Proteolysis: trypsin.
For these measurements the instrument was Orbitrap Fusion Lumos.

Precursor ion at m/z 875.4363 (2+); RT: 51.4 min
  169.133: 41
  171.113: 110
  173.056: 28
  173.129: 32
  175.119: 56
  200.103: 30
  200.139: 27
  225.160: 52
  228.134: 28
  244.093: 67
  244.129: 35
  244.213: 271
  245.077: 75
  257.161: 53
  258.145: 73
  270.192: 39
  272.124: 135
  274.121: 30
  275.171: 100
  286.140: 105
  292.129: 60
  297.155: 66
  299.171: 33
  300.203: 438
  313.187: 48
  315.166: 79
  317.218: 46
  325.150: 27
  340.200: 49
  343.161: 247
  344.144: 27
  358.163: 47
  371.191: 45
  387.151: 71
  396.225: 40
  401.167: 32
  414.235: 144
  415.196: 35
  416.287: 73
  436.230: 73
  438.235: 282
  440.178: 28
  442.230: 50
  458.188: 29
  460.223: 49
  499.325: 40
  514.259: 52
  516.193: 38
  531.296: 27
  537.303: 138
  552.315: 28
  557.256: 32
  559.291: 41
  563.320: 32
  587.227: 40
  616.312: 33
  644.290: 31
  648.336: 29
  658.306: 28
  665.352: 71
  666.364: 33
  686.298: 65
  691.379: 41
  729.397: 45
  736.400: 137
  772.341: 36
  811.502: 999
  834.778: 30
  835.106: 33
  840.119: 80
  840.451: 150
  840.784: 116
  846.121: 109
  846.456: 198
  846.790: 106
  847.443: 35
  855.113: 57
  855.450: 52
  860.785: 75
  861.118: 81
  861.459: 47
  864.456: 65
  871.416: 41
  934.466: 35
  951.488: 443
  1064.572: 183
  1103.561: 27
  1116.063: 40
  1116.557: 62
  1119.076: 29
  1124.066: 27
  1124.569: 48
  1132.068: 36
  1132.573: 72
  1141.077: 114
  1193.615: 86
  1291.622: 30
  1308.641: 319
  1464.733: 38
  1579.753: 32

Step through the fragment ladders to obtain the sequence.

The precursor ion at m/z 875.4363 carries charge 2+, so its neutral mass is 1748.858 Da.

y ions: C-terminus first, starting mass water plus a proton (19.018):
y2 275.171: +256.153 = a gap consistent with K + Q
y3 438.235: +163.064 = Y
y4 537.303: +99.068 = V
y6 736.400: +199.097 = a gap consistent with A + Q
y7 864.456: +128.056 = Q
y8 951.488: +87.032 = S
y9 1064.572: +113.084 = L/I
y10 1193.615: +129.043 = E
y11 1308.641: +115.026 = D
y ion 1464.733: +156.092 = a gap consistent with R, or G + V
y ion 1579.753: +115.020 = D
Whole peptide (MH+) minus the last y ion: 170.11 = a gap consistent with A + V, or G + L/I

b-ion ladder, read starting at the N-terminus, from a single proton (1.007):
b2 171.113: +170.106 = a gap consistent with A + V, or G + L/I
b3 286.140: +115.027 = D
b4 343.161: +57.021 = G
b5 442.230: +99.069 = V
b6 557.256: +115.026 = D
b7 686.298: +129.042 = E

So far the sequence reads (170.106 Da)DGVDELSQ(199.097 Da)VY(256.153 Da), with masses in place of the unread parts. Mass does not tell L from I, so L stands for either.

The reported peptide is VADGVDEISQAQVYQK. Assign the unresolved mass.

The gap of 170.106 is VA, calculated 170.106.
The gap of 199.097 is AQ, calculated 199.096.
The gap of 256.153 is QK, calculated 256.154.
Whole peptide: calculated 1748.858 Da, measured 1748.858.

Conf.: very high, 99%
Marked peaks: 171.113: b2, 244.093: int ADG, 257.161: y2-H2O, 258.145: a3, 272.124: int DGV, 275.171: y2, 286.140: b3, 299.171: int AQV, 315.166: a4, 325.150: b4-H2O, 343.161: b4, 344.144: int VDE, 358.163: int DEI, 387.151: int DGVD, 401.167: int GVDE, 414.235: a5, 415.196: int SQAQ, 438.235: y3, 442.230: b5, 537.303: y4, 557.256: b6, 648.336: y5-NH3, 658.306: a7, 686.298: b7, 736.400: y6, 864.456: y7, 934.466: y8-NH3, 951.488: y8, 1064.572: y9, 1193.615: y10, 1291.622: y11-NH3, 1308.641: y11, 1464.733: y13, 1579.753: y14